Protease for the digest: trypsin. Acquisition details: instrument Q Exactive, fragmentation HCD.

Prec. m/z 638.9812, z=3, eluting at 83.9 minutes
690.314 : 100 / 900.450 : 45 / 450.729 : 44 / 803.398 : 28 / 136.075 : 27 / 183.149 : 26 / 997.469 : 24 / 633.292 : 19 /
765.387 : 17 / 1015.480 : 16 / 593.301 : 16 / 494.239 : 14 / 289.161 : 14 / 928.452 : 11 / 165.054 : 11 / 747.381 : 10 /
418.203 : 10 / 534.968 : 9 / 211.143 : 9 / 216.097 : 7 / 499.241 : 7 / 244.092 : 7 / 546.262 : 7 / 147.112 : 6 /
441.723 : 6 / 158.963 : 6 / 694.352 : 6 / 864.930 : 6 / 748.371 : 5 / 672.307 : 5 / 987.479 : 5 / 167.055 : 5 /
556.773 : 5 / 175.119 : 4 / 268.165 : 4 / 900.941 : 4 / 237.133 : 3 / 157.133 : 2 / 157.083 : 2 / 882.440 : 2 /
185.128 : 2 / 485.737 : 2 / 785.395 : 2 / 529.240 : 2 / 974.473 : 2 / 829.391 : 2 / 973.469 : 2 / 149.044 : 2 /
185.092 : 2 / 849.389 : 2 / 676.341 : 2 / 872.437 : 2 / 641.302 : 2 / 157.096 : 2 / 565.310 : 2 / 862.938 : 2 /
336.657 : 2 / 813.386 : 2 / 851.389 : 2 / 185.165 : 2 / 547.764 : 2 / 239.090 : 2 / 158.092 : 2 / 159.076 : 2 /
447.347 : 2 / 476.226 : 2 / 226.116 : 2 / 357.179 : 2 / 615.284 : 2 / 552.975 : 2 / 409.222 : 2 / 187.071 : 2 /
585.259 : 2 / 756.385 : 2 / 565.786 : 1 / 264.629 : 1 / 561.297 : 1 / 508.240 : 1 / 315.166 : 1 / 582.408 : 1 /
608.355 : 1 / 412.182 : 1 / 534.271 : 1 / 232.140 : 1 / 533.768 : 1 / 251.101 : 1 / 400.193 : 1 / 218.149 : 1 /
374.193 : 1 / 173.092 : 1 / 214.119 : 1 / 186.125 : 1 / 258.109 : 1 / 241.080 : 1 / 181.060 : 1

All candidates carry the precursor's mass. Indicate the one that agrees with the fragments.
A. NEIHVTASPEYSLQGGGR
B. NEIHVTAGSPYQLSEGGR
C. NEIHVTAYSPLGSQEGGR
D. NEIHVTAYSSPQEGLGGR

C
b and y ions that find a matching peak: 11 for A, 11 for B, 22 for C and 16 for D.

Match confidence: confident, 99%
Marked peaks: immonium Y 136.075, SP-28 internal 157.096, y1-17 158.092, EG-28 internal 159.076, TA internal 173.092, y1 175.119, PL-28 internal 183.149, SP internal 185.092, EG internal 187.071, PL internal 211.143, a2 216.097, y2 232.140, HV internal 237.133, b2 244.092, YS internal 251.101, QE internal 258.109, y5-18^2 264.629, PLG internal 268.165, y3 289.161, y7-18^2 336.657, b3 357.179, b7-18^2 374.193, y4-18 400.193, y4 418.203, y9-18^2 441.723, y9^2 450.729, b4-18 476.226, y10-17^2 485.737, b4 494.239, b9-18^2 499.241, b9^2 508.240, y5-17 529.240, y5 546.262, b10-18^2 547.764, b10^2 556.773, a5 565.310, b5 593.301, y6-18 615.284, y6 633.292, y7-18 672.307, b6-18 676.341, y7 690.314, b6 694.352, b7-18 747.381, b7 765.387, y8-18 785.395, y8 803.398, y9-18 882.440, y9 900.450, y17^2 900.941, b8 928.452, y10 987.479, b9-18 997.469, b9 1015.480